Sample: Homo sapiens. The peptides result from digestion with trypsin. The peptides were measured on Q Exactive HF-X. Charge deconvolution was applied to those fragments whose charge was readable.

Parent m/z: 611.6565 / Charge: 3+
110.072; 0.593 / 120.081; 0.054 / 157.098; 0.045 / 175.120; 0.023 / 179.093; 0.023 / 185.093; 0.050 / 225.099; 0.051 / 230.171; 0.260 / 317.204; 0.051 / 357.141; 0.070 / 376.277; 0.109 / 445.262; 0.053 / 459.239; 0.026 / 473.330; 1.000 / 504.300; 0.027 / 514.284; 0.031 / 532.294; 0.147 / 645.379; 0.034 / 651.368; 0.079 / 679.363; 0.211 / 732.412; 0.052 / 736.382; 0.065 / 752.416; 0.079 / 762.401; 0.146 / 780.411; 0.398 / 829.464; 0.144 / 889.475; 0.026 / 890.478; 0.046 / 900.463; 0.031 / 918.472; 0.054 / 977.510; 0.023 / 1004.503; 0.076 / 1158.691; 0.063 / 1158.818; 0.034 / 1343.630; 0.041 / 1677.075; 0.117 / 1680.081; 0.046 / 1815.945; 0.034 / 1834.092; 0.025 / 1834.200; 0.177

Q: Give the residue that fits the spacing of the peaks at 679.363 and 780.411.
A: That is a gap of 101.048, so it matches threonine (T) (residue mass 101.048).

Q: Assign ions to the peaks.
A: 376.277 = y1 +K(tmt), 473.330 = y2 +P, 645.379 = y4 +GD, 732.412 = y5 +S, 829.464 = y6 +P, 317.204 = b1 +(tmt)-S, 445.262 = b2 +Q, 532.294 = b3 +S, 679.363 = b4 +F, 780.411 = b5 +T, 459.239 = b6++ +H, 1004.503 = b7 +S, 514.284 = b3-H2O, 762.401 = b5-H2O, 504.300 = a3, 651.368 = a4, 752.416 = a5, 157.098 = SP-CO internal, 185.093 = SP internal, 225.099 = HS internal, 357.141 = PSGD internal, 110.072 = Imm-H, 120.081 = Imm-F, 230.171 = whole tag

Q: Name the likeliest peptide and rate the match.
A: (tmt)-SQSFTHSPSGDPK(tmt)
Estimated probability: 0.99

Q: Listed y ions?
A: y1, y2, y4, y5 and y6.

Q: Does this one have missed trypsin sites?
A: None present.

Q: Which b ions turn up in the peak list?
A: b1, b2, b3, b4, b5, b6 and b7.

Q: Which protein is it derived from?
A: Centrosomal protein of 170 kDa protein B (CEP170B, Q9Y4F5), residues 419 to 431.